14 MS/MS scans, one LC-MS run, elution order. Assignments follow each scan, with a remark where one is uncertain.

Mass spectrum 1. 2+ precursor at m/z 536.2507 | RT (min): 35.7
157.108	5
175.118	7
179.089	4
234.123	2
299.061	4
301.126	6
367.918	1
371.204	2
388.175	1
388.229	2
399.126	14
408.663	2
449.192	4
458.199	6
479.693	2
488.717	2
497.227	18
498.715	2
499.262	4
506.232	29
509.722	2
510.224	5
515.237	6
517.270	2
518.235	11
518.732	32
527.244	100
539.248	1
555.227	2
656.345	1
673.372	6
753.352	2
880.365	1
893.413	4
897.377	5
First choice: NFDRENVR with a sodium ion in place of a proton (+21.982 Da); the site is not settled (confidence 90%)
Ion assignments: 157.108 [y1-H2O]; 175.118 [y1]; 234.123 [a2]; 371.204 [y3-NH3]; 388.229 [y3]; 399.126 [b3]; 449.192 [b7 2+]; 499.262 [y4-H2O]; 517.270 [y4]; 527.244 [parent-H2O 2+]; 555.227 [b4]; 656.345 [y5-NH3]; 673.372 [y5]; 897.377 [b7]

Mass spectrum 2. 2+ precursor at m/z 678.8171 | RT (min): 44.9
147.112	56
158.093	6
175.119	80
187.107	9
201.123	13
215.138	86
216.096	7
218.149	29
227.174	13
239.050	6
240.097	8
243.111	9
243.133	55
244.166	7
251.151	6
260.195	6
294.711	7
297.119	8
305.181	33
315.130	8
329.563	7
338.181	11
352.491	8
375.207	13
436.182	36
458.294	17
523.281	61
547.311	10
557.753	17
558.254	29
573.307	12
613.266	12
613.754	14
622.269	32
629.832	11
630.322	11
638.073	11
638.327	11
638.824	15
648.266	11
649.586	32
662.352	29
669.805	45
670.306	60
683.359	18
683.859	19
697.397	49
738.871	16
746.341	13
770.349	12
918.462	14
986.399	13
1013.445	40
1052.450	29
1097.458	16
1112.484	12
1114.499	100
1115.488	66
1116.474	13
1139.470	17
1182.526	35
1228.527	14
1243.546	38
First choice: IETNENSLESAK + a sodium ion in place of a proton (+21.982 Da) (site open) (confidence 90%)
Taxon: Rattus norvegicus
Ion assignments: 147.112 [y1]; 201.123 [y2-NH3]; 215.138 [a2]; 216.096 [int. TN]; 218.149 [y2]; 243.133 [b2]; 305.181 [y3]; 547.311 [y5]; 557.753 [y10 2+]; 613.266 [y11-H2O 2+]; 613.754 [y11-NH3 2+]; 622.269 [y11 2+]; 669.805 [parent-H2O 2+]; 670.306 [parent-NH3 2+]; 1013.445 [y9]; 1052.450 [b9]; 1097.458 [y10-NH3]; 1114.499 [y10]; 1139.470 [b10]; 1243.546 [y11]

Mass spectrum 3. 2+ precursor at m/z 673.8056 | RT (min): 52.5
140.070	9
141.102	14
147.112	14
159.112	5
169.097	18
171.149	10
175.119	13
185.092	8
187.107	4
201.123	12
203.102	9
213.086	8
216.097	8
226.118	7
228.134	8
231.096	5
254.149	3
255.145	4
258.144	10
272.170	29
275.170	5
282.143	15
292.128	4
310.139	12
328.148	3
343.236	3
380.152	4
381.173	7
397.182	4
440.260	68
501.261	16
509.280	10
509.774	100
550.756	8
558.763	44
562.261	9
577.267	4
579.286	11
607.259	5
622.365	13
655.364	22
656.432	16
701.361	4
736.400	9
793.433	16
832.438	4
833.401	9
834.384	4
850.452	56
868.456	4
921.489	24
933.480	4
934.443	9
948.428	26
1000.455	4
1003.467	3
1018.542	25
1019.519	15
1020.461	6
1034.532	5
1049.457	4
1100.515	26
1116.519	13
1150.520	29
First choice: ETPAGGNLS(+79.97)PAPR (confidence 99%)
Chemical formula: C53H88N17O22P
Residues the ladder does not order: E1-T2, N7-L8, P10-A11
Ion assignments: 141.102 [int. PA-CO]; 169.097 [int. PA]; 175.119 [y1]; 203.102 [a2]; 213.086 [b2-H2O]; 226.118 [int. PAG]; 228.134 [int. NL]; 231.096 [b2]; 255.145 [y2-NH3]; 272.170 [y2]; 310.139 [b3-H2O]; 328.148 [b3]; 381.173 [b4-H2O]; 397.182 [int. PAGGN]; 440.260 [y4]; 509.280 [y5-H3PO4]; 509.774 [y11-H3PO4 2+]; 558.763 [y11 2+]; 607.259 [y5]; 622.365 [y6-H3PO4]; 793.433 [y8-H3PO4]; 834.384 [y7]; 850.452 [y9-H3PO4]; 921.489 [y10-H3PO4]; 948.428 [y9]; 1018.542 [y11-H3PO4]; 1116.519 [y11]

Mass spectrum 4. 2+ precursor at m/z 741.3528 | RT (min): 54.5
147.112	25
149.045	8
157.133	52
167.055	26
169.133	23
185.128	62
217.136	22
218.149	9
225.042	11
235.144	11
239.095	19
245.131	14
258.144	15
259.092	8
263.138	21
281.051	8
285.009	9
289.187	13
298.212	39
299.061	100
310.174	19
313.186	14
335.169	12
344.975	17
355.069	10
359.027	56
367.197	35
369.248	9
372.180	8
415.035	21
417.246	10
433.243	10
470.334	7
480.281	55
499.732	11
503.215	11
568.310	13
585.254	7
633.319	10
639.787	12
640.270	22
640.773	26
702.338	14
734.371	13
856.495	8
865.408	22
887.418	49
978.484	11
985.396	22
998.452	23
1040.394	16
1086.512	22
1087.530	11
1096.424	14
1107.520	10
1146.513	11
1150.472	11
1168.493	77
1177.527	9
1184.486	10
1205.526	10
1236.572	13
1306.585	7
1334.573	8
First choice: ALLAQGQS(+79.97)SEQAAK (confidence 95%)
Chemical formula: C58H101N18O25P
Taxon: Rattus norvegicus
Residues the ladder does not order: A1-L2, G6-S8, S9-E10
Ion assignments: 147.112 [y1]; 157.133 [a2]; 185.128 [b2]; 218.149 [y2]; 289.187 [y3]; 298.212 [b3]; 313.186 [int. LAQ]; 369.248 [b4]; 417.246 [y4]; 480.281 [b5-NH3]; 633.319 [y6]; 640.773 [y12-NH3 2+]; 702.338 [y7-H3PO4]; 887.418 [y9-H3PO4]; 985.396 [y9]; 1086.512 [y11-H3PO4]; 1096.424 [y10-NH3]; 1184.486 [y11]

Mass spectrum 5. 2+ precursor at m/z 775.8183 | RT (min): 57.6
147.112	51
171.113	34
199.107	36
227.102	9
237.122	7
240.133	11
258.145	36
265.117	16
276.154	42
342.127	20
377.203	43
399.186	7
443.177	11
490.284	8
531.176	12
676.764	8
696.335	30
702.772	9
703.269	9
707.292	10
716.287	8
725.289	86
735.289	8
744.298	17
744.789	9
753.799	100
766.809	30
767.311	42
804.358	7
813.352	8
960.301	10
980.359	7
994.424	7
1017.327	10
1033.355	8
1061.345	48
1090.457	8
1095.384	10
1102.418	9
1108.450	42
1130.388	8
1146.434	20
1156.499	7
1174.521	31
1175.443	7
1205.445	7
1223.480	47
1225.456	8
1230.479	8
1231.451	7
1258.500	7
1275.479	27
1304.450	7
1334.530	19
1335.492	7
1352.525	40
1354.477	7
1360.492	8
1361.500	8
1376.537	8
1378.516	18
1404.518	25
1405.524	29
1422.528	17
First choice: TPEDGGYSCEITEK with a sodium ion in place of a proton (+21.982 Da) (unlocalised) (confidence 90%)
Taxon: Rattus norvegicus
Ion assignments: 147.112 [y1]; 171.113 [a2]; 199.107 [b2]; 227.102 [int. PE]; 237.122 [int. E(+21.98)I-CO]; 258.145 [y2-H2O]; 265.117 [int. E(+21.98)I]; 276.154 [y2]; 342.127 [int. PED]; 377.203 [y3]; 443.177 [b4]; 490.284 [y4]; 676.764 [y12 2+]; 716.287 [y13-H2O 2+]; 725.289 [y13 2+]; 766.809 [parent-H2O 2+]; 767.311 [parent-NH3 2+]; 813.352 [y7-H2O]; 994.424 [y8]; 1033.355 [a10]; 1061.345 [b10]; 1090.457 [y10-H2O]; 1108.450 [y10]; 1223.480 [y11]; 1275.479 [b12]; 1334.530 [y12-H2O]; 1335.492 [y12-NH3]; 1352.525 [y12]; 1404.518 [b13]; 1405.524 [b13 isotope]

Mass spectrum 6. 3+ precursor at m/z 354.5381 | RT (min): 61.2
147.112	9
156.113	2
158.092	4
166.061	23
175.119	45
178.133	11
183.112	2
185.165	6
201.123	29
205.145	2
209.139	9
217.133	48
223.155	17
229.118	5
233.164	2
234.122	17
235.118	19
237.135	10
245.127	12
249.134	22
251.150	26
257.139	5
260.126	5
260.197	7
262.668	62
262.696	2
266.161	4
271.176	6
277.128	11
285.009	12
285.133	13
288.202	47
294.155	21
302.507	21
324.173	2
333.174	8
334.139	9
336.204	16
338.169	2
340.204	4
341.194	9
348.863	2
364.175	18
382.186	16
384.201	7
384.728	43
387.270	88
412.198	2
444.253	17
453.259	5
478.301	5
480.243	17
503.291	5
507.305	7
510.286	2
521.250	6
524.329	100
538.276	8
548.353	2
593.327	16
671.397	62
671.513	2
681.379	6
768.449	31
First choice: (+43.01)-LHPFHVIR (confidence 85%); or other (confidence 15%)
Chemical formula: C50H76N16O10
Residues the ladder does not order: none
Ion assignments: 158.092 [y1-NH3]; 175.119 [y1]; 209.139 [int. HV-CO]; 217.133 [int. PF-CO]; 235.118 [int. HP]; 237.135 [int. HV]; 245.127 [int. PF]; 257.139 [int. FH-CO]; 262.668 [y4 2+]; 266.161 [a2]; 271.176 [y2-NH3]; 285.133 [int. FH]; 288.202 [y2]; 294.155 [b2]; 302.507 [y7 3+]; 336.204 [y5 2+]; 338.169 [b5 2+]; 348.863 [parent-NH3 3+]; 382.186 [int. HPF]; 384.201 [int. FHV]; 384.728 [y6 2+]; 387.270 [y3]; 453.259 [y7 2+]; 507.305 [y4-NH3]; 524.329 [y4]; 538.276 [b4]; 671.397 [y5]; 768.449 [y6]

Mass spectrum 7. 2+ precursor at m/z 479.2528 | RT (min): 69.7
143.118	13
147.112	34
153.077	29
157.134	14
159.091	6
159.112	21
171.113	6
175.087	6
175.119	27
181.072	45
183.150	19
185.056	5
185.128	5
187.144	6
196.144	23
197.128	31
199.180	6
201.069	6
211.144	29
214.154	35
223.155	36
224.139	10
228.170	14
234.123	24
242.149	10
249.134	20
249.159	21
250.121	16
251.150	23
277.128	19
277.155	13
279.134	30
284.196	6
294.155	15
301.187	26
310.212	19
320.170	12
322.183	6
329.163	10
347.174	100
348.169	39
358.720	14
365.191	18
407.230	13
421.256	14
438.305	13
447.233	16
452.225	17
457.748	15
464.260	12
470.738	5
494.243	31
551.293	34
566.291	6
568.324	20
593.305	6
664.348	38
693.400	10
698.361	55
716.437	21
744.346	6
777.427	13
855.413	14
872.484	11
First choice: (+43.01)-HIAVFPCK (confidence 90%)
Chemical formula: C44H68N12O10S
Residues the ladder does not order: none
Ion assignments: 147.112 [y1]; 153.077 [a1]; 181.072 [b1]; 250.121 [y2]; 284.196 [int. IAV]; 294.155 [b2]; 329.163 [y3-H2O]; 347.174 [y3]; 365.191 [b3]; 464.260 [b4]; 470.738 [parent-NH3 2+]; 494.243 [y4]; 593.305 [y5]; 664.348 [y6]; 777.427 [y7]

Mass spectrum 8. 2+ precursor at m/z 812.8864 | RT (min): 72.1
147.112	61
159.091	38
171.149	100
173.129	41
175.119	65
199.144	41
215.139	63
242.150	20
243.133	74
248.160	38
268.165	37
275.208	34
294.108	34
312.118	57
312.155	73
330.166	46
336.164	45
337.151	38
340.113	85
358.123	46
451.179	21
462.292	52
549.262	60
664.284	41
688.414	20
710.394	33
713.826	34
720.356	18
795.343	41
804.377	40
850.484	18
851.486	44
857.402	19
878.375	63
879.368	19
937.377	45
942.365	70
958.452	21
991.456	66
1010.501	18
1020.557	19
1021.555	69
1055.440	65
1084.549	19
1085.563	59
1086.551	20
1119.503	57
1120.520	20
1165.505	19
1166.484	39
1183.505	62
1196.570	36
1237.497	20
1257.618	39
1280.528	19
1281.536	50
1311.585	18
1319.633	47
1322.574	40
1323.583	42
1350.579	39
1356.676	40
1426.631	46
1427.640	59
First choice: VVDDWANDGWGLKK with a sodium ion in place of a proton (+21.982 Da); the site is not settled (confidence 90%)
Taxon: Rattus norvegicus
Ion assignments: 147.112 [y1]; 159.091 [Imm-W]; 171.149 [a2]; 199.144 [b2]; 275.208 [y2]; 688.414 [y6]; 713.826 [y12 2+]; 804.377 [parent-NH3 2+]; 937.377 [b8]; 1010.501 [y9]; 1196.570 [y10]; 1237.497 [b11]; 1311.585 [y11]; 1322.574 [a12]; 1323.583 [a12 isotope]; 1350.579 [b12]; 1426.631 [y12]; 1427.640 [y12 isotope]

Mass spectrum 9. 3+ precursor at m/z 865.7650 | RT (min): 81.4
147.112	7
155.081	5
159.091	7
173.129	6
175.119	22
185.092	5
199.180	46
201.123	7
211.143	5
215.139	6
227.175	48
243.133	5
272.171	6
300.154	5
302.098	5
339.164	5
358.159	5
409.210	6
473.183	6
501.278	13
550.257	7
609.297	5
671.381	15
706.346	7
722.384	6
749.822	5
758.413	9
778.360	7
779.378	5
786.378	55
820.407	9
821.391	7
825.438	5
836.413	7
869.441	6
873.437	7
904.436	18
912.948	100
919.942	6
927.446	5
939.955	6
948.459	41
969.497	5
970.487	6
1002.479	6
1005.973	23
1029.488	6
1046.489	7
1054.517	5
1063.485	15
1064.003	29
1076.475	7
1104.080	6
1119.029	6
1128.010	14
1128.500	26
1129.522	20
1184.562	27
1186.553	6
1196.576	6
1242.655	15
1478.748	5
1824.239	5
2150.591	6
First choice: ILLEDDAPGVPGEIEPEPGYRGDR with an M+1 precursor (confidence 90%)
Chemical formula: C113H176N30O40
Residues the ladder does not order: P8-V10, P11-E15, P16-E17, P18-D23
Ion assignments: 155.081 [int. PG]; 175.119 [y1]; 199.180 [a2]; 227.175 [b2]; 243.133 [y4-H2O 2+]; 300.154 [int. GEI]; 302.098 [int. DDA]; 358.159 [int. LED]; 473.183 [int. LEDD]; 786.378 [y14 2+]; 820.407 [y7]; 904.436 [y17-NH3 2+]; 912.948 [y17 2+]; 939.955 [y18-NH3 2+]; 948.459 [y18 2+]; 1005.973 [y19 2+]; 1029.488 [y9-NH3]; 1046.489 [y9]; 1063.485 [y20 2+]; 1119.029 [y21-H2O 2+]; 1128.010 [y21 2+]; 1184.562 [y22 2+]

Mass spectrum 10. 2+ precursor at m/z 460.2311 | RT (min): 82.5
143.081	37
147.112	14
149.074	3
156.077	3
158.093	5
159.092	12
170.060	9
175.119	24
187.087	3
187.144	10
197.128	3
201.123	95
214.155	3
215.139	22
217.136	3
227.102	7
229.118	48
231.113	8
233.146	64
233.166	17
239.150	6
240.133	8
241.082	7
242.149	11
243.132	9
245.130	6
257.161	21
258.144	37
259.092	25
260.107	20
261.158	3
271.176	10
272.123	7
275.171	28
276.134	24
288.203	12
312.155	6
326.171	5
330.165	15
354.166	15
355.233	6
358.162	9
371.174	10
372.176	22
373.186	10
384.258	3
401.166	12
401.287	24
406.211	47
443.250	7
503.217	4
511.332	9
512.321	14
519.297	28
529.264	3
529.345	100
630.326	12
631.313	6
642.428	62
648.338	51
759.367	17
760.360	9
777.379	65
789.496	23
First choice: (+43.01)-VEEIMQK (confidence 85%); or other (confidence 15%)
Chemical formula: C38H66N10O14S
Taxon: Rattus norvegicus
Residues the ladder does not order: none
Ion assignments: 143.081 [b1]; 147.112 [y1]; 257.161 [y2-H2O]; 258.144 [y2-NH3]; 272.123 [b2]; 275.171 [y2]; 354.166 [int. EEI-H2O]; 372.176 [int. EEI]; 373.186 [int. IMQ]; 401.166 [b3]; 406.211 [y3]; 503.217 [int. EEIM]; 519.297 [y4]; 630.326 [y5-H2O]; 631.313 [y5-NH3]; 648.338 [y5]; 759.367 [y6-H2O]; 760.360 [y6-NH3]; 777.379 [y6]

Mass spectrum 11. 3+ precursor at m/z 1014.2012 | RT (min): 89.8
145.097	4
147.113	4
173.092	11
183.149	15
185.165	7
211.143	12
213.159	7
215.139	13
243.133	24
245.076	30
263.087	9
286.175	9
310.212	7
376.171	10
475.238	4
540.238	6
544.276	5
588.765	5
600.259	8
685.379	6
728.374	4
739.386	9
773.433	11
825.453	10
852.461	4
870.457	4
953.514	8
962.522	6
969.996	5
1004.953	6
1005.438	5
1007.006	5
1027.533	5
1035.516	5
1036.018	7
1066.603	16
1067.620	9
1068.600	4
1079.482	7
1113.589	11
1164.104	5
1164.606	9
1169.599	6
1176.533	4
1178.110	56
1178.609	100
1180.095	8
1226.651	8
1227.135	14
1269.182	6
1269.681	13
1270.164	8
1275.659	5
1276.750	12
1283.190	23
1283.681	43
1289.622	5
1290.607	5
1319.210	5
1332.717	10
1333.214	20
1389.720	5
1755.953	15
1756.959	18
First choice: TALMTVRPPVPLPASSHPASTNEPIVLED with an M+1 precursor (confidence 90%)
Chemical formula: C134H219N35O43S
Taxon: Rattus norvegicus
Residues the ladder does not order: T1-A2, M4-R7, P8-V10, P11-L12, P13-H17, P18-A19, S20-N22, E28-D29
Ion assignments: 145.097 [a2]; 173.092 [b2]; 245.076 [y2-H2O]; 263.087 [y2]; 286.175 [b3]; 310.212 [int. VPL]; 376.171 [y3]; 475.238 [y4]; 600.259 [int. PASTNE]; 685.379 [y6]; 773.433 [b7]; 852.461 [b8-H2O]; 953.514 [b19-H2O 2+]; 962.522 [b19 2+]; 1066.603 [b10]; 1113.589 [b22 2+]; 1169.599 [b23-NH3 2+]; 1178.110 [b23 2+]; 1178.609 [b23 2+ isotope]; 1226.651 [b24 2+]; 1276.750 [b12]; 1283.190 [b25 2+]; 1283.681 [b25 2+ isotope]; 1332.717 [b26 2+]; 1333.214 [b26 2+ isotope]; 1755.953 [b17]; 1756.959 [b17 isotope]

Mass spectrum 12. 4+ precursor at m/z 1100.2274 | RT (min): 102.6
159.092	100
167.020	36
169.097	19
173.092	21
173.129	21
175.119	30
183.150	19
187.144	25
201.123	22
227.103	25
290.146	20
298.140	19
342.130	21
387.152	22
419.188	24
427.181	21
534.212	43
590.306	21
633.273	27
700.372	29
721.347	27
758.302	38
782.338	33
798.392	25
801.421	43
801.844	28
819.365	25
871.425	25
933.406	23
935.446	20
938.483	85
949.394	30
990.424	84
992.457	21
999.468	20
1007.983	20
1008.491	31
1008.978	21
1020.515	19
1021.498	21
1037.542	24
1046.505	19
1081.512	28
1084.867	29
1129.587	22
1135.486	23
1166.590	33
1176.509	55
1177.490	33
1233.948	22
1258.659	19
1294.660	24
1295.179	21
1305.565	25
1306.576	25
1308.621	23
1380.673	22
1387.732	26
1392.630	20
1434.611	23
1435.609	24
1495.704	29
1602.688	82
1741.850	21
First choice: NQPHIDDEWSGLNGLSSADPSSDWNAPAEEWGNWVDEDR with an M+2 precursor (confidence 85%); or other (confidence 15%)
Chemical formula: C189H263N53O70
Taxon: Rattus norvegicus
Residues the ladder does not order: N1-I5, D6-E8, S10-L12, N13-G14, L15-A26, P27-A28
Ion assignments: 159.092 [Imm-W]; 175.119 [y1]; 290.146 [y2]; 298.140 [int. PAE]; 387.152 [int. DPSS]; 419.188 [y3]; 427.181 [int. PAEE]; 534.212 [y4]; 590.306 [b5]; 633.273 [y5]; 782.338 [b14 2+]; 801.844 [y13 2+]; 819.365 [y6]; 933.406 [y7]; 949.394 [b8]; 990.424 [y8]; 1135.486 [b9]; 1176.509 [y9]; 1305.565 [y10]; 1306.576 [y10 isotope]; 1392.630 [b12]; 1434.611 [y11]; 1435.609 [y11 isotope]; 1602.688 [y13]

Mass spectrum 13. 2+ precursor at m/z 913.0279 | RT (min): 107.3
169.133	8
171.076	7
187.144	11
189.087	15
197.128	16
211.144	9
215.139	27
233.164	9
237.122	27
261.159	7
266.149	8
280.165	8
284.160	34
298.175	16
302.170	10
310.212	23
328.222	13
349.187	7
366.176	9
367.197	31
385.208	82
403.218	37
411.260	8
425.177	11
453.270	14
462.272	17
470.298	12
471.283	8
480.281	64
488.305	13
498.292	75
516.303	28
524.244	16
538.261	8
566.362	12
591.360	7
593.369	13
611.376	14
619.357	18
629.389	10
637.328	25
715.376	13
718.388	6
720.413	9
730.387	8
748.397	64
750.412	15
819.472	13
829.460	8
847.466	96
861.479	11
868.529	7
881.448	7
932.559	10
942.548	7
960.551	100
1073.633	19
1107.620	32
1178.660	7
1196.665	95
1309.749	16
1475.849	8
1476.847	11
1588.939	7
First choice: STLTLIPLLGTHEVIFA (confidence 99%)
Chemical formula: C86H141N19O24
Cleavage: one end was not made by the enzyme
Residues the ladder does not order: S1-T2, P7-T11, H12-V14, F16-A17
Ion assignments: 171.076 [b2-H2O]; 189.087 [b2]; 237.122 [y2]; 284.160 [b3-H2O]; 302.170 [b3]; 310.212 [int. LTL-H2O]; 328.222 [int. LTL]; 366.176 [int. HEV]; 385.208 [b4-H2O]; 403.218 [b4]; 425.177 [int. GTHE]; 488.305 [a5]; 498.292 [b5-H2O]; 516.303 [b5]; 611.376 [b6-H2O]; 619.357 [int. PLLGTH]; 629.389 [b6]; 715.376 [y6]; 1178.660 [y11-H2O]; 1196.665 [y11]; 1309.749 [y12]; 1475.849 [b14]; 1476.847 [b14 isotope]; 1588.939 [b15]

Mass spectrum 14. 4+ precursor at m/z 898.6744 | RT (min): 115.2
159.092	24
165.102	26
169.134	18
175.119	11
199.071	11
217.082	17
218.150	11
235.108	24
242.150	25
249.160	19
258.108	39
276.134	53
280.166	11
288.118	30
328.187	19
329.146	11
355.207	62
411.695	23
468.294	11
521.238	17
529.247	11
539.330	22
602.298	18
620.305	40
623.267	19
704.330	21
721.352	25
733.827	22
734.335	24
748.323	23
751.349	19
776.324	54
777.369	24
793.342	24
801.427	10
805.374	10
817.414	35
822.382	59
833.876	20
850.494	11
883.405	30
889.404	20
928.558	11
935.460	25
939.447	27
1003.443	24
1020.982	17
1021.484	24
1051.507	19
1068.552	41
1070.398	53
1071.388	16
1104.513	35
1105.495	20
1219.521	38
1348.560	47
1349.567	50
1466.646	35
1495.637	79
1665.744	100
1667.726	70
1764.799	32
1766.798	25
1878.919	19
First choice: no confident match

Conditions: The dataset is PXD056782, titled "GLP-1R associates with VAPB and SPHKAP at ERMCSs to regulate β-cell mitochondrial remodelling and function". Species sampled: Rattus norvegicus. The study asks how the activated GLP-1 receptor in pancreatic beta cells links to mitochondrial remodelling. Anti-FLAG co-immunoprecipitates from rat INS-1 832/3 cells stably expressing SNAP/FLAG-tagged human GLP-1R were analysed by label-free LC-MS/MS to define receptor interactors under vehicle versus brief agonist stimulation. Digested with trypsin. Note that the data were acquired on Q Exactive with HCD fragmentation.